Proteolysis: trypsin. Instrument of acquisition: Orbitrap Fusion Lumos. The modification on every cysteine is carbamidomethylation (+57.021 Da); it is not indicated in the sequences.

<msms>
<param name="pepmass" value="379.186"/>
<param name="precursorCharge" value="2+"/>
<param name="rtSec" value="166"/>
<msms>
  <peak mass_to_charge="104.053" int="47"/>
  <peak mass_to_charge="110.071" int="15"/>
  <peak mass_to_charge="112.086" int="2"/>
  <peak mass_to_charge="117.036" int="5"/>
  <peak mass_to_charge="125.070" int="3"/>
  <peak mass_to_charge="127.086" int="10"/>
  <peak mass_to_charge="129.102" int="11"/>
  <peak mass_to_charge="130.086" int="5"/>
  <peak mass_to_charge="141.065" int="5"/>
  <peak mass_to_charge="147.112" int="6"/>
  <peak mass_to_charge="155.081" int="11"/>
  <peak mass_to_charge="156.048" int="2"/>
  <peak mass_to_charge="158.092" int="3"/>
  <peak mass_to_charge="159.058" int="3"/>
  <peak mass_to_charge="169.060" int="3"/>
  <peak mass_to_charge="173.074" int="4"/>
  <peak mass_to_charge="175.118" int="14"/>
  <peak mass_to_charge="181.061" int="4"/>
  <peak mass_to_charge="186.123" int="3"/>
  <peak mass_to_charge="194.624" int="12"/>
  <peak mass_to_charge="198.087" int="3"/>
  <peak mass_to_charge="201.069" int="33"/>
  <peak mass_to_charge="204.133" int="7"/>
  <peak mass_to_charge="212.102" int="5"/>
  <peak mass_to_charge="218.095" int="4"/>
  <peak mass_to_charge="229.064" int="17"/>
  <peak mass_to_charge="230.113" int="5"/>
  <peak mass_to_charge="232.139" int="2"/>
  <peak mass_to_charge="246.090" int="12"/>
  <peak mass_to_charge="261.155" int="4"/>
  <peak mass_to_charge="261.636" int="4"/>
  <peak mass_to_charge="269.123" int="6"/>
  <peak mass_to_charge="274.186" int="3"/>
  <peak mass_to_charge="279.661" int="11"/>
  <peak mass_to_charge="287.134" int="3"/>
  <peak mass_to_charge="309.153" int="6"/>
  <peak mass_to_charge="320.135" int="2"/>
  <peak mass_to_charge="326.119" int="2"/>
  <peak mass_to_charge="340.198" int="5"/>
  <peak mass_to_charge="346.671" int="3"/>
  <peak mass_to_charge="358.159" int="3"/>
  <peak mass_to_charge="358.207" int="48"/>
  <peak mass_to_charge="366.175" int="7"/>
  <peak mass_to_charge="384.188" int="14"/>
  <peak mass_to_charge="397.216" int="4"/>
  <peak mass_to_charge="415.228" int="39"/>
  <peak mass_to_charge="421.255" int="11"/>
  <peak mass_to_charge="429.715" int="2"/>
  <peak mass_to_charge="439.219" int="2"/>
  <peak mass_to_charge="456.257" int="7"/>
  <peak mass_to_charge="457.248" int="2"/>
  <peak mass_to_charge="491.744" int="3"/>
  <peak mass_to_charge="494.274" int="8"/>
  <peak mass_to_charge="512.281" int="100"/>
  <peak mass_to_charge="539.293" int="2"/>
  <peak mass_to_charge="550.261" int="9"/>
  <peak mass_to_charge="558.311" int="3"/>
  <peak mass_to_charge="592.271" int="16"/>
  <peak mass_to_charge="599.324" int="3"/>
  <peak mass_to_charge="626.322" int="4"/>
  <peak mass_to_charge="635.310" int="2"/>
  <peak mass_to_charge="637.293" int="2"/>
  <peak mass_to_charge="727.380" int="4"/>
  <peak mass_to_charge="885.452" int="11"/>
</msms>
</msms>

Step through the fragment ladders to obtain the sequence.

A precursor at m/z 379.186 with charge 2+ means a neutral mass of 756.357 Da.

y series read C-terminus first; origin at water plus a proton (19.018):
y1 147.112: +128.094 = K
y2 204.133: +57.021 = G
y3 261.155: +57.022 = G
y4 358.207: +97.052 = P
y5 415.228: +57.021 = G
y6 512.281: +97.053 = P
y7 626.322: +114.041 = N
How far from the last y ion to MH+? 131.04 = M

So the match is MNPGPGGK, and its mass works out to 756.359 Da.

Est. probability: 99%
Labelled peaks: y1 = 147.112, y2 = 204.133, y3 = 261.155, y4 = 358.207, y5 = 415.228, y6 = 512.281, y7 = 626.322, b2 = 246.090, y1-H2O = 129.102, y1-NH3 = 130.086, y2-H2O = 186.123, y4-H2O = 340.198, b2-NH3 = 229.064, b3-NH3 = 326.119, a2 = 218.095, PG-CO internal = 127.086, PG internal = 155.081, NP internal = 212.102, NPG internal = 269.123, PGPG internal = 309.153, NPGP internal = 366.175, Imm-M = 104.053